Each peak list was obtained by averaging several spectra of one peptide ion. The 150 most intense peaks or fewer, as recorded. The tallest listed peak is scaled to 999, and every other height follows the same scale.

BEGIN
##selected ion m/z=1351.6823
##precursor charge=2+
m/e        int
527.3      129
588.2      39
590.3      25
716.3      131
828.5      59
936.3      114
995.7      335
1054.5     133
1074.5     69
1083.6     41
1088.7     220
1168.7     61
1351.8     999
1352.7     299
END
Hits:
#1 LGVSAVWPGWGHASENPELPDALTAK [low, 60%]
#2 something else [low, 40%]
Explained peaks: 527.3 (b(6)), 828.5 (y(8)), 995.7 (y(19)++), 1054.5 (y(10)), 1088.7 (y(20)++), 1168.7 (y(11))

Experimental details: Derived from Zea mays. The spectra were recorded with HCD fragmentation. Fragment masses are of low resolution, good to about 0.5 m/z.